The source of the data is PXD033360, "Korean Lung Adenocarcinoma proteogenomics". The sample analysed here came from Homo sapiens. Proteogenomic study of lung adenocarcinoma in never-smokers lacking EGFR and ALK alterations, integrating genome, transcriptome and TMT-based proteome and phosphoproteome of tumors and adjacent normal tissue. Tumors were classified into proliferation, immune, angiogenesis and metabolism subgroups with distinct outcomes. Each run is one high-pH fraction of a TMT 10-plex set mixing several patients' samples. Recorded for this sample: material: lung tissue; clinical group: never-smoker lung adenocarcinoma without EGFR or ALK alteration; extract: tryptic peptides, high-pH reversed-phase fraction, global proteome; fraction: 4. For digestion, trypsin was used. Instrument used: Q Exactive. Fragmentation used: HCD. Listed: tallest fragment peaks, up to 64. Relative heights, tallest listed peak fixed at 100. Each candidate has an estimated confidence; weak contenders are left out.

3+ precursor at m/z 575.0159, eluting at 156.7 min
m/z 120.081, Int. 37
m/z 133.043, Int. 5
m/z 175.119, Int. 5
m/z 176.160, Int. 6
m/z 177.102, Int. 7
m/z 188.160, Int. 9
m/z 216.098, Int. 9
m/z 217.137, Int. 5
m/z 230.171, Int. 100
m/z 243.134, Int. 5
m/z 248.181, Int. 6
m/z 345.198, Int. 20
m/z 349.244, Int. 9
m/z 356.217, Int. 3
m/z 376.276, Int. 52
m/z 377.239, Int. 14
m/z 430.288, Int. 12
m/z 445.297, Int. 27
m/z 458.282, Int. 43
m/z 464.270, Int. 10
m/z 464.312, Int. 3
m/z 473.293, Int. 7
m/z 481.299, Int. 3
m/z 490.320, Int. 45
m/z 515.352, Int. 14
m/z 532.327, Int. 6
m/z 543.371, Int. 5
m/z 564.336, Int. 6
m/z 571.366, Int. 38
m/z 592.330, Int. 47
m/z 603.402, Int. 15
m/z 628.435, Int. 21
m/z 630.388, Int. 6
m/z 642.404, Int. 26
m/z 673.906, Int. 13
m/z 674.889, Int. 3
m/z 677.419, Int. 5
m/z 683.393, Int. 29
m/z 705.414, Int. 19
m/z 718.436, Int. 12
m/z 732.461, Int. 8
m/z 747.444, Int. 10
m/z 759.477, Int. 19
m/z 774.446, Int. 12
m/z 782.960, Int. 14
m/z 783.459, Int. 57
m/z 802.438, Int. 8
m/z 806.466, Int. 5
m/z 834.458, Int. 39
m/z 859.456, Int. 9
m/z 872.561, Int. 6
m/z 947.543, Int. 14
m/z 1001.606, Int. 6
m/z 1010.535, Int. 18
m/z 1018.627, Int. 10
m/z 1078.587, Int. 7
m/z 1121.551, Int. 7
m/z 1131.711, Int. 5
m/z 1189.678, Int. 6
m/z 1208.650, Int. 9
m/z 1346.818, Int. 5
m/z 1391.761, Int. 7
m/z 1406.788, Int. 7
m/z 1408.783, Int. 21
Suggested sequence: [TMT6plex]-FSQIELMLRK[TMT6plex] (99%)
Modifications: a TMT 6/10/11-plex tag on the N-terminus and a TMT 6/10/11-plex tag on K10
Molecular formula: C73[13C]8H137N17[15N]2O19S
Calculated mass: 1722.0268 Da
Error: -0.5 ppm
Backbone bonds with an ion: 8 of 9
From protein: Ankyrin repeat domain-containing protein 22 (ANKRD22, Q5VYY1)
Taxon: Homo sapiens
Observed mass: 1722.026 Da
Residues whose order the peaks leave open: L8-R9
Assignments: 120.08 [Imm-F]; 230.17 [whole tag]; 349.24 [a1]; 356.22 [int. IEL]; 376.28 [y1]; 377.24 [b1]; 445.30 [y5++]; 464.27 [b2]; 515.35 [y2-NH3]; 564.34 [a3]; 592.33 [b3]; 628.44 [y3-NH3]; 630.39 [y8++]; 673.91 [y9++]; 677.42 [a4]; 705.41 [b4]; 759.48 [y4-NH3]; 806.47 [a5]; 834.46 [b5]; 872.56 [y5-NH3]; 947.54 [b6]; 1001.61 [y6-NH3]; 1018.63 [y6]; 1078.59 [b7]; 1131.71 [y7]